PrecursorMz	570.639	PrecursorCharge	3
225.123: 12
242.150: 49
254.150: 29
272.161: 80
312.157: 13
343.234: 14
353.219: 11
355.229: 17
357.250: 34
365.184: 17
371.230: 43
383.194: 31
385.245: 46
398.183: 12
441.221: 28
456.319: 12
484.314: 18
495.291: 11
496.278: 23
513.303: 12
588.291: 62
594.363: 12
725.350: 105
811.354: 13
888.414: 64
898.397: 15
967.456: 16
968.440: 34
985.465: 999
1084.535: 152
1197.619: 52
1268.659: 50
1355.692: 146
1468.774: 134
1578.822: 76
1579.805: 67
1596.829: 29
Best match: IQISALVPYHFHER [99%]
Modified residues: none; Explained intensity: 92%; Precursor neutral mass: 1708.895 Da; Order not fixed by the main ion series: H12-R14
What each peak is:
- 225.123: b2-NH3
- 242.150: b2
- 254.150: ISA-H2O internal
- 272.161: ISA internal
- 371.230: SALV internal
- 385.245: ISAL internal
- 398.183: PYH internal
- 441.221: y3
- 495.291: b5-H2O
- 496.278: b5-NH3
- 513.303: b5
- 588.291: y4
- 725.350: y5
- 811.354: PYHFHE internal
- 888.414: y6
- 967.456: y7-H2O
- 968.440: y7-NH3
- 985.465: y7
- 1084.535: y8
- 1197.619: y9
- 1268.659: y10
- 1355.692: y11
- 1468.774: y12
- 1578.822: y13-H2O
- 1579.805: y13-NH3
- 1596.829: y13

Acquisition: The origin of the sample is Flavobacterium johnsoniae. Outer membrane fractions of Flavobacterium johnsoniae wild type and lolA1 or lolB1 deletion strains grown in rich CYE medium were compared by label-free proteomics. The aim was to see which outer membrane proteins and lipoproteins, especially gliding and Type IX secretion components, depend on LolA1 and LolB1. The proteins were cleaved with trypsin. The peptides were measured on timsTOF Pro.